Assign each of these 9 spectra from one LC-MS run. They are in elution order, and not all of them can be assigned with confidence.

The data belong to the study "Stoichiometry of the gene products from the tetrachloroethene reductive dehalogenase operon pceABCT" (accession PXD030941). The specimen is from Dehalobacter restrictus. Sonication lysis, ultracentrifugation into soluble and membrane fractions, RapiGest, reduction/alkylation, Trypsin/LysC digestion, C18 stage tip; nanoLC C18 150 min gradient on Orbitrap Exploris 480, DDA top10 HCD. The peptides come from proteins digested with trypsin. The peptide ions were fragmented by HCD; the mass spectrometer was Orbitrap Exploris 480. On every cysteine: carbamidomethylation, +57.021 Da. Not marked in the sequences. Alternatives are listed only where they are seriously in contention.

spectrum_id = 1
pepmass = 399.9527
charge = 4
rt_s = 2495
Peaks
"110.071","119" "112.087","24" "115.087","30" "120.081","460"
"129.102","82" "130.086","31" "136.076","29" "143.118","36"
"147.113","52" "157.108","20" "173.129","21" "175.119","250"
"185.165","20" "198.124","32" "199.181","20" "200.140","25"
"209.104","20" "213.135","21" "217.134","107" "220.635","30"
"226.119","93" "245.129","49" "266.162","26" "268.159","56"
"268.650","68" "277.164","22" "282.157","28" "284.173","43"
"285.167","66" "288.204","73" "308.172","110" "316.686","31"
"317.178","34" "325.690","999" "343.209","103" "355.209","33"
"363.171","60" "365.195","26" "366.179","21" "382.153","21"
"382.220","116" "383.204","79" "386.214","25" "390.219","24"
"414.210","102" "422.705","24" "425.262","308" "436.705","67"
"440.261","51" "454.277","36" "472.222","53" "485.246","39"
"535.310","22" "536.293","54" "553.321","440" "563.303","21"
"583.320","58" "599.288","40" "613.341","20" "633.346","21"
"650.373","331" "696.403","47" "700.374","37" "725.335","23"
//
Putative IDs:
- TTNRHDFAVDPPAR (confidence 90%)
Ions assigned:
immonium F: 120.081
y1: 175.119
immonium H: 110.071
y3: 343.209
b7^2: 436.705
b6^2: 363.171
b8^2: 472.222
y4: 440.261
y9-H2O^2: 485.246
y4^2: 220.635
immonium R-NH3: 112.087
b6: 725.335
y1-H2O: 157.108

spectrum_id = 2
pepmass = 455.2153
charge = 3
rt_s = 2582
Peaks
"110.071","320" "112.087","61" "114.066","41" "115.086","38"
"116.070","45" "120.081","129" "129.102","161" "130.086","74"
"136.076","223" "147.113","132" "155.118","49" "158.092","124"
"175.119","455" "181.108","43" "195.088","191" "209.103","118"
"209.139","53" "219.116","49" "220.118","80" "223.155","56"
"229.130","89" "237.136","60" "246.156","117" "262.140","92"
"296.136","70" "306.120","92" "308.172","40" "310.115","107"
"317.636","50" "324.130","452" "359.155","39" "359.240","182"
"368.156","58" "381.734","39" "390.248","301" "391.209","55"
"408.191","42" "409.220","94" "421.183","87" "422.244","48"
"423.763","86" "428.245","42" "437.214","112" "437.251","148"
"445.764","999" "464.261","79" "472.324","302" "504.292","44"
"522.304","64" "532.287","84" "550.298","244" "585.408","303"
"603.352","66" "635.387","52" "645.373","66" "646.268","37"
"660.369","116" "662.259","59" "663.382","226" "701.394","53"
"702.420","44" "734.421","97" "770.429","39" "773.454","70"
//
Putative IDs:
- HVLNYDDVM[Oxidation]NK (confidence 90%)
Ions assigned:
immonium H: 110.071
immonium Y: 136.076
y1-H2O: 129.102
y1: 147.113
b4: 464.261
y1-NH3: 130.086
b2: 237.136
a2: 209.139
y3: 408.191
Probable co-eluting peptide: HAVPIM[Oxidation]VK, 2+, precursor 455.76. Ions: b2 209.103, b3 308.172, y5 603.352, y6 702.420, y7 773.454

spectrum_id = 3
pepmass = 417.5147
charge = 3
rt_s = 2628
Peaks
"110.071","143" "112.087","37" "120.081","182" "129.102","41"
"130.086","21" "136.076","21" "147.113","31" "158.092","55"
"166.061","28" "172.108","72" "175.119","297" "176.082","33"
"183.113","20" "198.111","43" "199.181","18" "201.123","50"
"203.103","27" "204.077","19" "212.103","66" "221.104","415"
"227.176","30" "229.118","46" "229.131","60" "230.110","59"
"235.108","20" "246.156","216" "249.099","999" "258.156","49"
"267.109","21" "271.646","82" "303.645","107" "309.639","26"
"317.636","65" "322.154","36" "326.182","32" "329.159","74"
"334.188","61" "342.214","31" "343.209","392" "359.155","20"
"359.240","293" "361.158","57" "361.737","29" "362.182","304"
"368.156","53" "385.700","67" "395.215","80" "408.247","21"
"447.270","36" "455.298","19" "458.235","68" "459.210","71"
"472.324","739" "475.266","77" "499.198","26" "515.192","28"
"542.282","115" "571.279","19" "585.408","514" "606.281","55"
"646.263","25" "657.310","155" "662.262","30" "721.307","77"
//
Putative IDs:
- TEHMFM[Oxidation]DPAR (confidence 60%)
- TEHM[Oxidation]FMDPAR (confidence 35%)
Ions assigned (first sequence):
y3: 343.209
y1: 175.119
y2: 246.156
immonium F: 120.081
immonium H: 110.071
y3^2: 172.108
y4: 458.235
y2-NH3: 229.131
y1-NH3: 158.092
b3: 368.156
immonium R-NH3: 112.087
y3-NH3: 326.182
a2: 203.103
b4: 499.198
b5: 646.263

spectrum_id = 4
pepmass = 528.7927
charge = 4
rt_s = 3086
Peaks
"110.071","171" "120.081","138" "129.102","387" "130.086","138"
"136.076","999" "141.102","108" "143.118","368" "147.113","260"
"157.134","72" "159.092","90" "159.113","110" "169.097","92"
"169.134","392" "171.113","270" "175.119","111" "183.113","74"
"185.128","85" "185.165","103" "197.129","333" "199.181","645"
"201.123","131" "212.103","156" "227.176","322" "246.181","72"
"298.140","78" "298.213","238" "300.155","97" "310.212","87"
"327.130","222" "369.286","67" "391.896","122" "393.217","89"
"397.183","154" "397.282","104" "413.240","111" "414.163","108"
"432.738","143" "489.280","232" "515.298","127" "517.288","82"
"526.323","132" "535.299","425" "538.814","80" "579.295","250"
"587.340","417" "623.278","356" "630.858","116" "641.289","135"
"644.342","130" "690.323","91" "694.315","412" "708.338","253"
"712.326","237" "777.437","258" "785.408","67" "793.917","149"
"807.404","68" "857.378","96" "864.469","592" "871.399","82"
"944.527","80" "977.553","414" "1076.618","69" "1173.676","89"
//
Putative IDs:
- IIAVEPNDSPVLSGGKPGPHK (confidence 99%)
Ions assigned:
a2: 199.181
y9: 864.469
y5: 535.299
y12^2: 587.340
y10: 977.553
internal-PV-CO: 169.134
y1-H2O: 129.102
internal-AV-CO: 143.118
internal-PV: 197.129
b2: 227.176
internal-AV: 171.113
y1: 147.113
y8: 777.437
b3: 298.213
y10^2: 489.280
internal-PND: 327.130
immonium H: 110.071
internal-PN: 212.103
y16^2: 793.917
y9^2: 432.738
y1-NH3: 130.086
b5: 526.323
internal-LS: 201.123
y12^3: 391.896
y13^2: 630.858
internal-IAVE: 413.240
internal-PNDS: 414.163
b4: 397.282
internal-AVE: 300.155
y12: 1173.676
internal-PVL: 310.212
internal-IA: 185.128
y11^2: 538.814
internal-LS-H2O: 183.113
internal-IA-CO: 157.134
y11: 1076.618
y16-NH3^2: 785.408
a4: 369.286
Probable co-eluting peptide: EERPEAYEWM[Oxidation]VK, 3+, precursor 528.25. Ions: y2 246.181, y3 393.217, y4 579.295, b5 641.289, y5 708.338, b6 712.326, y6 871.399

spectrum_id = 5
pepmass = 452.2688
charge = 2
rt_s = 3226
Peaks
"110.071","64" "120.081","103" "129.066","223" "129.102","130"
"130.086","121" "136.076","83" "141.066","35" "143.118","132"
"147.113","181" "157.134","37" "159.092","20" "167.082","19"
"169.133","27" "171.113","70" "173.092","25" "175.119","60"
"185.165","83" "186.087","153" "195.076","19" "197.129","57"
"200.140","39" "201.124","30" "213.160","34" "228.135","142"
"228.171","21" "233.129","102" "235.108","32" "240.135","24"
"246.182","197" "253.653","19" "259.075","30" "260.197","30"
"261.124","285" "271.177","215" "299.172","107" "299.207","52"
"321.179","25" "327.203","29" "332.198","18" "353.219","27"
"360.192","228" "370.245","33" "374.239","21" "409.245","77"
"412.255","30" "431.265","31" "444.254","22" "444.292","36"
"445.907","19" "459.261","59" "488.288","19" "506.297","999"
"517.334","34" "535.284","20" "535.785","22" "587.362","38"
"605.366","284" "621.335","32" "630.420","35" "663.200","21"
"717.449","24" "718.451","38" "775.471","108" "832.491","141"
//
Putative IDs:
- AGGLVPYVK (confidence 99%)
Ions assigned:
y4: 506.297
internal-PY: 261.124
y5: 605.366
internal-VPY: 360.192
b2: 129.066
a4: 271.177
y2: 246.182
y1: 147.113
b3: 186.087
internal-GGL: 228.135
y8: 832.491
internal-GL-CO: 143.118
y1-H2O: 129.102
y1-NH3: 130.086
y7: 775.471
b4: 299.172
internal-PY-CO: 233.129
internal-LV-CO: 185.165
immonium Y: 136.076
y3: 409.245
internal-GL: 171.113
internal-VPYV: 459.261
internal-VP: 197.129
y6: 718.451
internal-LV: 213.160
internal-GGLV: 327.203
internal-VP-CO: 169.133
y2-H2O: 228.171
y4-H2O: 488.288
y4^2: 253.653

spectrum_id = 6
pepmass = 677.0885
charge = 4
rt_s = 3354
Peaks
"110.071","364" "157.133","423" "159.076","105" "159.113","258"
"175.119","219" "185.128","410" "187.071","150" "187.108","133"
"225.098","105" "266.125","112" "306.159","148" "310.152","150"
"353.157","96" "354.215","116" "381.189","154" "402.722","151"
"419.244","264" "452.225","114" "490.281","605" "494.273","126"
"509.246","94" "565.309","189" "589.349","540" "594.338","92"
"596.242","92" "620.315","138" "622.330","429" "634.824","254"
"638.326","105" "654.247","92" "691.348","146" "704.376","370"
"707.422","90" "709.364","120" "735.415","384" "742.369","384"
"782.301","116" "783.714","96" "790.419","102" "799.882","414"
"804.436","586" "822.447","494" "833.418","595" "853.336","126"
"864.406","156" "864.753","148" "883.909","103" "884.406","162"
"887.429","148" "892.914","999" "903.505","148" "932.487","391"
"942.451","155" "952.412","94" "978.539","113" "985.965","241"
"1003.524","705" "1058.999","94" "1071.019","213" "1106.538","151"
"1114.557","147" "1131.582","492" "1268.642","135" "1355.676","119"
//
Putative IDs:
- IAATHAGISVGEDGASHQAVEDVALMR (confidence 99%)
Ions assigned:
y17^2: 892.914
y9: 1003.524
y4: 490.281
y7: 833.418
b9-H2O: 804.436
y5: 589.349
b9: 822.447
y10: 1131.582
b7: 622.330
a2: 157.133
y15^2: 799.882
b2: 185.128
y8: 932.487
y14^2: 742.369
b8: 735.415
y6: 704.376
immonium H: 110.071
y3: 419.244
internal-SV-CO: 159.113
y11^2: 634.824
y19^2: 985.965
y1: 175.119
y21^2: 1071.019
b6: 565.309
y17-NH3^2: 884.406
y16^2: 864.406
y18^2: 942.451
internal-AATH: 381.189
y22^2: 1106.538
b9-H2O^2: 402.722
internal-GE: 187.071
internal-ATH: 310.152
y26^3: 864.753
y2: 306.159
b19^2: 887.429
b10-H2O: 903.505
y10-NH3: 1114.557
y11: 1268.642
internal-SV: 187.108
b5: 494.273
y12: 1355.676
b11: 978.539
internal-HQ: 266.125
internal-AS: 159.076
internal-SH: 225.098
y17-H2O^2: 883.909
y23^3: 783.714
internal-SHQ: 353.157
b22^2: 1058.999
a7: 594.338
a8: 707.422

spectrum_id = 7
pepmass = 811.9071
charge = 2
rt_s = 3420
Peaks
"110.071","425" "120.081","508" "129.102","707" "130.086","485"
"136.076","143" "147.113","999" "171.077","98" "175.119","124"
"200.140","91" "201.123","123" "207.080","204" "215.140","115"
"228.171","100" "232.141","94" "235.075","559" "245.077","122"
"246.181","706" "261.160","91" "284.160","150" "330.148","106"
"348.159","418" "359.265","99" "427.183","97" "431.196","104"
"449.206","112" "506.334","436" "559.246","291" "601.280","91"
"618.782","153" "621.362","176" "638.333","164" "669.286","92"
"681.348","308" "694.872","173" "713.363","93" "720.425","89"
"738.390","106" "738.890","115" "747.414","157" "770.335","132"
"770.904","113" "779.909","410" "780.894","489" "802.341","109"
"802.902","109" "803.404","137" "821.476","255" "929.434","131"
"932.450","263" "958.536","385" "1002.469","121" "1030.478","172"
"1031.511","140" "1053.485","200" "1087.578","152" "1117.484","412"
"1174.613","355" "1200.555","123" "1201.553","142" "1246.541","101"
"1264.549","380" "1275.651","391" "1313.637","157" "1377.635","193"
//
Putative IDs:
- M[Oxidation]SLTSEHTVDFLVK (confidence 99%)
Ions assigned:
y1: 147.113
y1-H2O: 129.102
y2: 246.181
b2: 235.075
immonium F: 120.081
y1-NH3: 130.086
y4: 506.334
immonium H: 110.071
b3: 348.159
b10: 1117.484
precursor-CH4SO^2: 779.909
y11: 1275.651
y8: 958.536
b11: 1264.549
y10: 1174.613
b10^2: 559.246
y7: 821.476
a2: 207.080
b10-CH4SO: 1053.485
b12: 1377.635
y5: 621.362
y12^2: 694.872
y11^2: 638.333
b12-CH4SO: 1313.637
y9: 1087.578
b3-CH4SO: 284.160
b11-CH4SO+i: 1201.553
precursor-H2O^2+i: 803.404
internal-SL: 201.123
b11-CH4SO: 1200.555
internal-LT: 215.140
y13^2+i: 738.890
b4: 449.206
b7: 802.341
precursor-H2O^2: 802.902
b3-H2O: 330.148
y13^2: 738.390
b4-H2O: 431.196
b11-H2O: 1246.541
y2-H2O: 228.171
y3: 359.265
b2-CH4SO: 171.077
internal-FL: 261.160
b6-CH4SO: 601.280
y6: 720.425

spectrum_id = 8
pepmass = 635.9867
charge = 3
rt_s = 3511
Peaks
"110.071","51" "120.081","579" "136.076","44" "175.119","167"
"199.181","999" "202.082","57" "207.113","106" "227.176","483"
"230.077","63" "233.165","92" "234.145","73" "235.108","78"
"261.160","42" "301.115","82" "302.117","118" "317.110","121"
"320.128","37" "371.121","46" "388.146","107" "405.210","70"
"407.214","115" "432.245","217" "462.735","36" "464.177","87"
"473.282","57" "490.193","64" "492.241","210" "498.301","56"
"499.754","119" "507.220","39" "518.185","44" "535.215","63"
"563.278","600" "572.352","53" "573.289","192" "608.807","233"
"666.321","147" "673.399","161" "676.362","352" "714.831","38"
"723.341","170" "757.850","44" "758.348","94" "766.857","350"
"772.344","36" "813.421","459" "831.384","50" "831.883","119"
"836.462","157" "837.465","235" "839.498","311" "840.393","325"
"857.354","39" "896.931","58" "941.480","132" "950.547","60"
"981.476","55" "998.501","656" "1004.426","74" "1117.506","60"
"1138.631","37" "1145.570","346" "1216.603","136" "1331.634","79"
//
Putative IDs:
- ILFSNDAFGQHIASTER (confidence 99%)
Ions assigned:
a2: 199.181
y9: 998.501
y5: 563.278
immonium F: 120.081
b2: 227.176
y7: 813.421
y6: 676.362
y14^2: 766.857
y10: 1145.570
y15^2: 840.393
y11^2: 608.807
y4: 492.241
y10^2: 573.289
y13^2: 723.341
y1: 175.119
y12^2: 666.321
y11: 1216.603
y8: 941.480
internal-SND: 317.110
y9^2: 499.754
y15-NH3^2: 831.883
y7^2: 407.214
internal-SNDA: 388.146
internal-FS-CO: 207.113
y14-NH3^2: 758.348
internal-LF-CO: 233.165
internal-FSND: 464.177
internal-NDA: 301.115
y12: 1331.634
internal-FS: 235.108
y3: 405.210
internal-ND: 230.077
y16^2: 896.931
internal-SN: 202.082
y9-NH3: 981.476
immonium H: 110.071
y15-H2O^2: 831.384
y14-H2O^2: 757.850
internal-LF: 261.160
y13-NH3^2: 714.831
y8-NH3^2: 462.735
Probable co-eluting peptide: MSTLYTVANIR, 2+, precursor 634.84. Ions: b3 320.128, y4 473.282, y5 572.352, y6 673.399, y7 836.462

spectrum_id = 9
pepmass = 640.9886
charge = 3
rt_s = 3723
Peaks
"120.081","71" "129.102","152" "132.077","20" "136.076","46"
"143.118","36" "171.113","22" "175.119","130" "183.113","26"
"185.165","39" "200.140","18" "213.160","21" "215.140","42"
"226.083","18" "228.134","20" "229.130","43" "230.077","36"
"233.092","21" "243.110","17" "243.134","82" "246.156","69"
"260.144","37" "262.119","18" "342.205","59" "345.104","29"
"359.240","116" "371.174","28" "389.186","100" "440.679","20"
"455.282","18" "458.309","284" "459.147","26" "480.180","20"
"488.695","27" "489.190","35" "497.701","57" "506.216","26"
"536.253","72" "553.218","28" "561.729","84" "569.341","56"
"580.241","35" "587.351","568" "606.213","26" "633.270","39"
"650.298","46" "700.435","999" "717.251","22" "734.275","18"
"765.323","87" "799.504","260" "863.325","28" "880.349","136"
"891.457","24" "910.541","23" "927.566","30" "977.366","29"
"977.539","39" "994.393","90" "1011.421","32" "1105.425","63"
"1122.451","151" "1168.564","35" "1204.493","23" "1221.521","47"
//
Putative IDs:
- KMEFNDDNQVIEVLAR (confidence 99%)
Ions assigned:
y6: 700.435
y5: 587.351
y4: 458.309
y7: 799.504
b9: 1122.451
b7: 880.349
y1: 175.119
y3: 359.240
b3: 389.186
b8: 994.393
b6: 765.323
b9^2: 561.729
internal-IE: 243.134
b4: 536.253
immonium F: 120.081
y2: 246.156
b9-NH3: 1105.425
y6-NH3^2: 342.205
b8^2: 497.701
y5-H2O: 569.341
b10: 1221.521
b5: 650.298
y2-NH3: 229.130
internal-IE-CO: 215.140
internal-VI-CO: 185.165
b5-NH3: 633.270
b2: 260.144
internal-ND: 230.077
b8-NH3^2: 489.190
y8: 927.566
internal-NDD: 345.104
b8-NH3: 977.366
b9-NH3^2: 553.218
b7-NH3: 863.325
b3-H2O: 371.174
b8-H2O^2: 488.695
internal-NDDN: 459.147
y8-NH3: 910.541
b10-NH3: 1204.493
internal-VI: 213.160
b7^2: 440.679
internal-QV: 228.134
y8-H2O^2: 455.282
internal-QV-CO: 200.140
internal-FN: 262.119
internal-NQ: 243.110